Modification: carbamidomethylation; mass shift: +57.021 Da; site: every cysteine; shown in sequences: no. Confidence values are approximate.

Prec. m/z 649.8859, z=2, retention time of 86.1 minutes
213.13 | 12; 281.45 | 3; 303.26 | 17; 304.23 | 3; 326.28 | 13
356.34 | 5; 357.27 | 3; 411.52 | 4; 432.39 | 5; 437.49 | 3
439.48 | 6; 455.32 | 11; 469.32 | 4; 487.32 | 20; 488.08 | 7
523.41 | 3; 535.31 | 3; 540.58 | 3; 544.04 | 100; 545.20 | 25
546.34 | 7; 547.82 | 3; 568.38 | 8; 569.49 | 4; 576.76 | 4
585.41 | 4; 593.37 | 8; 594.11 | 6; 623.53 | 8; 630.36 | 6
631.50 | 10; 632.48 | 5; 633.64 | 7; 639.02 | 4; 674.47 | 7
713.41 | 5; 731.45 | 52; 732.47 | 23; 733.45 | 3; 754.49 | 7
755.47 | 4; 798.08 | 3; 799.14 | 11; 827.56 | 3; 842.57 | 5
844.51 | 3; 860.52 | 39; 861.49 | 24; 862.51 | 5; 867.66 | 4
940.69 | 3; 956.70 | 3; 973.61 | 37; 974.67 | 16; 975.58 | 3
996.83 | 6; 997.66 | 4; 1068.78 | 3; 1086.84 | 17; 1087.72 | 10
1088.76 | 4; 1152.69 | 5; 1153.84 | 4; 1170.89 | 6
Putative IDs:
- ILVELADEKIR [about even, 55%]
- IVLELADEKIR [about even, 45%]
Two adjacent residues could be the other way round.
Annotated peaks, taking the likeliest candidate: b3+ (326.28), b4+ (455.32), y8++ (487.32), b5+ (568.38), b5+ M+1 (569.49), y10++ (593.37), y6-H2O+ (713.41), y6+ (731.45), y6+ M+1 (732.47), b7+ (754.49), b7+ M+1 (755.47), y7-NH3+ (827.56), y7+ (844.51), y8+ (973.61), y8+ M+1 (974.67)

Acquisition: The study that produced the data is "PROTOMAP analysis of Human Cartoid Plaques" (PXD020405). The biological material was derived from Homo sapiens. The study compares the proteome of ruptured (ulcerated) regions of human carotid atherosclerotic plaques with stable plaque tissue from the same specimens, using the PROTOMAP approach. The proteins underwent trypsin digestion. Tandem mass spectra were obtained by CID. Low-resolution MS/MS; allow 0.5 m/z on fragment masses.